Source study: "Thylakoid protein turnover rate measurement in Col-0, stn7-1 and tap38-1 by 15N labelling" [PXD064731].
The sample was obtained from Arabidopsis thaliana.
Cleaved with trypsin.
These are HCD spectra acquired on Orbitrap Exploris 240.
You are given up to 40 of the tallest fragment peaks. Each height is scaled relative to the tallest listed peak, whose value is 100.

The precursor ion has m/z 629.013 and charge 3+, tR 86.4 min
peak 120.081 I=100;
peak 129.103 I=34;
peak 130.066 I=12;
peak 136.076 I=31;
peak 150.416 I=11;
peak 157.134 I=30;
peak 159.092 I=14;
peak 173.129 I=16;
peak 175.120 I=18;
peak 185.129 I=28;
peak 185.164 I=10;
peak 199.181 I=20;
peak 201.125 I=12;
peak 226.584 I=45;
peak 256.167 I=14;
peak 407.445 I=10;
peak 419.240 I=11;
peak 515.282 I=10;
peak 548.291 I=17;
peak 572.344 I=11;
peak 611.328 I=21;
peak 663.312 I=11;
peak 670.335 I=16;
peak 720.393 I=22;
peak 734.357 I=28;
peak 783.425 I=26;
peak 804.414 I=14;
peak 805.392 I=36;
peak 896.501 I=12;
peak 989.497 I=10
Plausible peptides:
1. LAAIGEDLLAIAADQ(deam)PFR (near certain)
Formula: C85H137N21O27; Matched intensity: 55%; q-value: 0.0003; Observed mass: 1884.017 Da; Order not fixed by the main ion series: L1-A2, I4-D7, A10-I11, P16-F17
Labelled peaks:
175.12 → y1
419.24 → y3
548.29 → y4
663.31 → y5
734.36 → y6
805.39 → y7
989.50 → y9
185.13 → b2
256.17 → b3
670.34 → b7
783.43 → b8
896.50 → b9
157.13 → a2
120.08 → immonium F